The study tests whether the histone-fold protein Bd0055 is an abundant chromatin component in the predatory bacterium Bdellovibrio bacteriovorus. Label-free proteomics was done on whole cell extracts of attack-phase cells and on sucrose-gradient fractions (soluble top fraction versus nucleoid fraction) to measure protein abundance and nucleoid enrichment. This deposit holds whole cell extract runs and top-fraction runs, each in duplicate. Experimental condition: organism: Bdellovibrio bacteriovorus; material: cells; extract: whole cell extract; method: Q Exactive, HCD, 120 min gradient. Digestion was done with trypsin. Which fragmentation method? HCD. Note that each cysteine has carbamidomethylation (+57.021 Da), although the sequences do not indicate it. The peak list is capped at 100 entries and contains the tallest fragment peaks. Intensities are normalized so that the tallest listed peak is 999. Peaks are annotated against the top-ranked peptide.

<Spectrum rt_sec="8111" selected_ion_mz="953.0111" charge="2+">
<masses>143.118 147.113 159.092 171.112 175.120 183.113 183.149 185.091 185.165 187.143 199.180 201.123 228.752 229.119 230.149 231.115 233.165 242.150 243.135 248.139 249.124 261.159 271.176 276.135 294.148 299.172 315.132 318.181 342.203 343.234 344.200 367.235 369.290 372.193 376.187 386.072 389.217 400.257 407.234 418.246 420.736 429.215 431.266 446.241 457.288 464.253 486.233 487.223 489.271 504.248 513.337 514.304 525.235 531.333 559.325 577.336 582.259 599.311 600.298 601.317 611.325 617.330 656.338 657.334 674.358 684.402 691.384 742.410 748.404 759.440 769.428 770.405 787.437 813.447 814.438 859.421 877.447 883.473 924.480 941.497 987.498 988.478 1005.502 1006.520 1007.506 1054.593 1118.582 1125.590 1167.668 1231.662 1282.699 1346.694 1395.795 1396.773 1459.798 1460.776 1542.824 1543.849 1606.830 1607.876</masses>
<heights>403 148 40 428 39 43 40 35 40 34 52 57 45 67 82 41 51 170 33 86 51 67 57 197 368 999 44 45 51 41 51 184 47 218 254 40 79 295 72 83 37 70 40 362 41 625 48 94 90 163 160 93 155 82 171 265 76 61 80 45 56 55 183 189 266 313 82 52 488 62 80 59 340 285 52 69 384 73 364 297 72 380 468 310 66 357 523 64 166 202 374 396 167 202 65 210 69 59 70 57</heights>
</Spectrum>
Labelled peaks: y1 = 147.113, y2 = 294.148, y3 = 407.234, y4 = 464.253, y5 = 577.336, y6 = 691.384, y7 = 748.404, y8 = 877.447, y9 = 1005.502, y10 = 1118.582, y11 = 1231.662, y12 = 1346.694, y13 = 1459.798, y14 = 1606.830, b2 = 171.112, b3 = 299.172, b4 = 446.241, b5 = 559.325, b6 = 674.358, b7 = 787.437, y2-CH4SO = 230.149, y3-CH4SO = 343.234, y4-CH4SO = 400.257, y5-CH4SO = 513.337, y7-CH4SO = 684.402, y8-CH4SO = 813.447, y8-H2O = 859.421, y9-H2O = 987.498, y9-NH3 = 988.478, y10-CH4SO = 1054.593, y11-CH4SO = 1167.668, y12-CH4SO = 1282.699, b4-NH3 = 429.215, b6-H2O = 656.338, b6-NH3 = 657.334, b7-H2O = 769.428, b7-NH3 = 770.405, a2 = 143.118, a3 = 271.176, a4 = 418.246, a7 = 759.440, LD-CO internal = 201.123, LD internal = 229.119, FL-CO internal = 233.165, LQ internal = 242.150, QF-CO internal = 248.139, FL internal = 261.159, QF internal = 276.135, QEG internal = 315.132, LDL internal = 342.203, FLD internal = 376.187, LQF internal = 389.217, FLDL internal = 489.271, QFLD internal = 504.248
Best candidate: GLQFLDLIQEGNIGLM[Oxidation]K - 99%
Modified residues: oxidation on M16; Molecular formula: C85H141N21O26S; Explained intensity: 74%; Backbone bonds with an ion: 15 of 16; Precursor neutral mass: 1904.008 Da; Order not shown by the fragments: G1-L2